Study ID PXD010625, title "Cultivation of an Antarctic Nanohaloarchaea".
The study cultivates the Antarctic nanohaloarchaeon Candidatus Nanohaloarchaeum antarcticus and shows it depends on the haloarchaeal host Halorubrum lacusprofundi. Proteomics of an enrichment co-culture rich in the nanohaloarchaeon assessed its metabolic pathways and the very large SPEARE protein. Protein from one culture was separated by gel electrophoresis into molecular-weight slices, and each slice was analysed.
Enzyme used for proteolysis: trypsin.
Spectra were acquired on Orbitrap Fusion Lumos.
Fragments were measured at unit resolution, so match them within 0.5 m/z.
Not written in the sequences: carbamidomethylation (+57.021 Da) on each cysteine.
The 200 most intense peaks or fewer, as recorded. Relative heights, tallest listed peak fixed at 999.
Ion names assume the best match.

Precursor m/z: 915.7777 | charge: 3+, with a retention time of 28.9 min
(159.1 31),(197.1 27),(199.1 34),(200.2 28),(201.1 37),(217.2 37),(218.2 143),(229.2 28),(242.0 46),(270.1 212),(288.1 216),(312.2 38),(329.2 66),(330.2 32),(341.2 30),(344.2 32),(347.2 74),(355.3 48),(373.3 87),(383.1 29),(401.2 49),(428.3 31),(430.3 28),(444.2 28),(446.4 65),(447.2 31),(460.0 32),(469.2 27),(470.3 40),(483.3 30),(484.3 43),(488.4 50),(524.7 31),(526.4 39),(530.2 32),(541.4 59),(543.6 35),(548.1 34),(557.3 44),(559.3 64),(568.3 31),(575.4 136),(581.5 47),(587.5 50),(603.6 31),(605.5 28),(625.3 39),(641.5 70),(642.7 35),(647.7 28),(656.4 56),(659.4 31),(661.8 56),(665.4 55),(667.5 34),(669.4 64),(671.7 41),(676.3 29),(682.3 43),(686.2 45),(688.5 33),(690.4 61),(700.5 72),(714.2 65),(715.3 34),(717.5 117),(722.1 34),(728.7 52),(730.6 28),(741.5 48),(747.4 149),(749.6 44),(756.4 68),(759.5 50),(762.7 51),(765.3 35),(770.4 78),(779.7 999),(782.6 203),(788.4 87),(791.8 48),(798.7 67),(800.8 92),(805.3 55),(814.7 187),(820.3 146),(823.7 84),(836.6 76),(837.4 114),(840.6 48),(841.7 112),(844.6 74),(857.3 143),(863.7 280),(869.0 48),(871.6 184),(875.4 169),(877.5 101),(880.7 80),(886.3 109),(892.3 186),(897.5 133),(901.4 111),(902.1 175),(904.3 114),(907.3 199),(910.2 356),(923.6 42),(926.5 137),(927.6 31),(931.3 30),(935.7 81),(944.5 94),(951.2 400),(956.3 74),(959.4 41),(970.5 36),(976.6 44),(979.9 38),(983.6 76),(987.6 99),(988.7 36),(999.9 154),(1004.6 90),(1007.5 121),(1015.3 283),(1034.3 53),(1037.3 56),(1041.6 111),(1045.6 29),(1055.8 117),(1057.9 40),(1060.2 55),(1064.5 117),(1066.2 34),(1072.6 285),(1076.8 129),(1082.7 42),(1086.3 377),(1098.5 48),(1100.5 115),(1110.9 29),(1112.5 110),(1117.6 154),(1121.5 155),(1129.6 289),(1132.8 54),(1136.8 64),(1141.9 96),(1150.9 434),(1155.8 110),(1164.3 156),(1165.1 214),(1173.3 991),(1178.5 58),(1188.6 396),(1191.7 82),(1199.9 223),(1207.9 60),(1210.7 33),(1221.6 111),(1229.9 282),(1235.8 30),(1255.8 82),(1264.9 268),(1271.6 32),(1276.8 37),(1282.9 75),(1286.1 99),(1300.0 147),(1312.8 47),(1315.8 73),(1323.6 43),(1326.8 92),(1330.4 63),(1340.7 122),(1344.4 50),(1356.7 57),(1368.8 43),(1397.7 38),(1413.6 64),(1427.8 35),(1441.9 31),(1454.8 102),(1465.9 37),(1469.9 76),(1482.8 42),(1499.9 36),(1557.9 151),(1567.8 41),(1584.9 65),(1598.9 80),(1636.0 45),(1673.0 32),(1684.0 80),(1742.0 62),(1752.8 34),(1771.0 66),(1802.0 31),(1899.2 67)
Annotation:
- y14^2+, 779.7
- y21^2+, 1173.3
- b21^2+, 1150.9
- y17^2+, 951.2
- b11, 1188.6
- b20^2+, 1086.3
- parent-H2O^3+, 910.2
- y20^2+, 1129.6
- y19^2+, 1072.6
- y18^2+, 1015.3
- y22^2+, 1229.9
- b23^2+, 1264.9
- b3, 288.1
- b3-H2O, 270.1
- y21^3+, 782.6
- y24^3+ or y16-H2O^2+, 892.3
- b16^2+, 871.6
- b18^2+, 999.9
- y10, 1117.6
- y14, 1557.9
- y7, 747.4
- b24^2+, 1300.0
- y22^3+, 820.3
- y2, 218.2
- b9-H2O or b17-H2O^2+, 926.5
- y5, 575.4
- y10-NH3, 1100.5
- y16^2+, 901.4
- b9, 944.5
- b22^3+, 800.8
- y9, 1004.6
- b23-H2O^2+, 1255.8
- b17^2+, 935.7
- y3, 347.2
- y4, 446.4
- b16, 1742.0
- y6, 690.4
- b4, 401.2
- y16, 1802.0
- b2, 159.1
Assignment: ASEISNDKVEDARNVLQEGDEVEAK
Chance of being right: 99%
Mods: none
Calculated monoisotopic mass: 2744.3101 Da
Stretches of unproven order: A1-S2, E10-D11, A12-V15